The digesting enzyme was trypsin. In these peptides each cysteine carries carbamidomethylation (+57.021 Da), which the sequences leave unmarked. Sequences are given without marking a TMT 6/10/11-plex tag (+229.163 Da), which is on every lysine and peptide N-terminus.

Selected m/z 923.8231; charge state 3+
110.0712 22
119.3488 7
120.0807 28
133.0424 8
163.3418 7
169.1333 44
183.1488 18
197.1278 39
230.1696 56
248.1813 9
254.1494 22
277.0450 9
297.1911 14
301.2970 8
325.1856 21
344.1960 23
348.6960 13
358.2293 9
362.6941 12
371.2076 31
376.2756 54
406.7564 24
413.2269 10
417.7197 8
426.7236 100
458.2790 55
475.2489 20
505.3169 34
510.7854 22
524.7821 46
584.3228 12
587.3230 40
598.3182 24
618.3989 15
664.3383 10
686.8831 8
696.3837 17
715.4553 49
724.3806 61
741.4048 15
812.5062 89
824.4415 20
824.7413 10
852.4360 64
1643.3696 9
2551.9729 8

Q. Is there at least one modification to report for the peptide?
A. No modifications to list.

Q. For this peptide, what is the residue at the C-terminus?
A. It is lysine (K).

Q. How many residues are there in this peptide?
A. 20 residues long.

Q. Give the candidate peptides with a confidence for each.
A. LDEHQPVFMPVGAFCPPLEK
Certainty: 0.99
Alternatives: -

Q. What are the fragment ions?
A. 110.0712 Imm-H | 120.0807 Imm-F | 133.0424 Imm-C(cam) | 169.1333 internal-PV-CO | 197.1278 internal-PV | 230.1696 tag ion | 254.1494 internal-PVG | 325.1856 internal-QPV | 344.1960 internal-PVF | 358.2293 y4(2+) | 362.6941 b4(2+) | 376.2756 y1 | 406.7564 y5(2+) | 417.7197 b5-H2O(2+) | 426.7236 b5(2+) | 458.2790 b2 | 475.2489 b6(2+) | 505.3169 y2 | 524.7821 b7(2+) | 587.3230 b3 | 598.3182 b8(2+) | 618.3989 y3 | 696.3837 a4 | 715.4553 y4 | 724.3806 b4 | 812.5062 y5 | 824.4415 a5 | 852.4360 b5

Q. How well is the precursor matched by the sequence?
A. +1.4 ppm, based on a calculated m/z of 923.8218.

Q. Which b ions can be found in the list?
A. b2, b3, b4, b5, b6, b7 and b8.

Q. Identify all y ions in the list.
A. y1, y2, y3, y4 and y5.